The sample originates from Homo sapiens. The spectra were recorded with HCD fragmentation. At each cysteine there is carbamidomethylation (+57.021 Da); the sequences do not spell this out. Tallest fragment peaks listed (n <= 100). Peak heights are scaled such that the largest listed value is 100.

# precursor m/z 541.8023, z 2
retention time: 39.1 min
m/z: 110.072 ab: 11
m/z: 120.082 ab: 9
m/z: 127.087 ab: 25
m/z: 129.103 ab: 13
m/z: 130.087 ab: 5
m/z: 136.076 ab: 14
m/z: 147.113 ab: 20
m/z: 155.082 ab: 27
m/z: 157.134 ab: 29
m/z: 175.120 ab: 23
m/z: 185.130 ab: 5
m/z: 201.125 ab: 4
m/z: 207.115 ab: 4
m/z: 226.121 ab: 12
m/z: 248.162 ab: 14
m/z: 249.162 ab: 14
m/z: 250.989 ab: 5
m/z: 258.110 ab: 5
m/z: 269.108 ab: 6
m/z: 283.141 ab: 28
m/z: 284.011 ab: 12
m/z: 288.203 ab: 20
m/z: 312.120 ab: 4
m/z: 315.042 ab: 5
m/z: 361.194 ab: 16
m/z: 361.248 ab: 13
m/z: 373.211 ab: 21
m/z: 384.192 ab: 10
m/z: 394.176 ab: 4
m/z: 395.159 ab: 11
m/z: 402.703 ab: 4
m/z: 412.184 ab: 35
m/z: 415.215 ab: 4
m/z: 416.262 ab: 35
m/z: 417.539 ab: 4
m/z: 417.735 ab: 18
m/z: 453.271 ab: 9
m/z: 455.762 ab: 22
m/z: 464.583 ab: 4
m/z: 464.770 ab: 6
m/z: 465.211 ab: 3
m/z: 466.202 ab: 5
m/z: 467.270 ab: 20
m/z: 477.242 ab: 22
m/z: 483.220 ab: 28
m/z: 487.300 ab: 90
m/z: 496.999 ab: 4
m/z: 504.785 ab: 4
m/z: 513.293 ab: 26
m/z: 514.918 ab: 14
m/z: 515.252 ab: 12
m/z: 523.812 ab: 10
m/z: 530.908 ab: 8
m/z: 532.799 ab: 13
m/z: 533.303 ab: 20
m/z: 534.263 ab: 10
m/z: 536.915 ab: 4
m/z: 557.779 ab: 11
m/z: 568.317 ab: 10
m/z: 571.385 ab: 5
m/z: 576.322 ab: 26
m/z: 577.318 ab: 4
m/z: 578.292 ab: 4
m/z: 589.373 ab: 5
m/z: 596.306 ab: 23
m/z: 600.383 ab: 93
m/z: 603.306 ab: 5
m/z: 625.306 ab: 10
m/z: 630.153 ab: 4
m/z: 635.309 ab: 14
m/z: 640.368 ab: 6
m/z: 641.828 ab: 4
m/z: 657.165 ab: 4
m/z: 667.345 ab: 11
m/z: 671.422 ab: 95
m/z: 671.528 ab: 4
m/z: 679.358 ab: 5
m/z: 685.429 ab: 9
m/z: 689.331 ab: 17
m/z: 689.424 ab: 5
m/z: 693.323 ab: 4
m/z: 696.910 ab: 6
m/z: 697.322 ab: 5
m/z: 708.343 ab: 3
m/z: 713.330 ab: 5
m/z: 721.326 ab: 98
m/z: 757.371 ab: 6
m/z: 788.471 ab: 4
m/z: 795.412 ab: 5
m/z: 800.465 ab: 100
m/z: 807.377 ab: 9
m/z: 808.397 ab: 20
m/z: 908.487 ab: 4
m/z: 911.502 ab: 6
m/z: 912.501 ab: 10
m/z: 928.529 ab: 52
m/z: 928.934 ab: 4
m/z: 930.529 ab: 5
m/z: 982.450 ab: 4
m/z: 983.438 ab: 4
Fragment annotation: 800.465 [y_7] | 671.422 [y_6] | 600.383 [y_5] | 487.300 [y_4] | 928.529 [y_8] | 412.184 [b_4] | 416.262 [y_3] | 157.134 [AL-CO internal] | 283.141 [b_3] | 483.220 [b_5] | 155.082 [b_2] | 513.293 [y_9 2+] | 127.087 [a_2] | 175.120 [y_1] | 596.306 [b_6] | 455.762 [y_8-H2O 2+] | 288.203 [y_2] | 532.799 [precursor-H2O 2+] | 226.121 [PQ internal] | 395.159 [b_4-NH3] | 667.345 [b_7] | 384.192 [a_4] | 464.770 [y_8 2+] | 911.502 [y_8-NH3] | 795.412 [b_8] | 258.110 [QE internal] | 185.130 [AL internal] | 466.202 [b_5-NH3] | 908.487 [b_9] | 394.176 [b_4-H2O] | 504.785 [y_9-NH3 2+] | 578.292 [b_6-H2O] | 465.211 [b_5-H2O]
Likeliest peptide: GPQEALAQLR, confident, 99%
Mods: none
Molecular formula: C46H79N15O15
Calculated monoisotopic mass: 1081.5880 Da
Error: +1.9 ppm
Explained intensity: 56%
Cleavages seen: 9 of 9
Precursor neutral mass: 1081.590 Da
Residues whose order the peaks leave open: none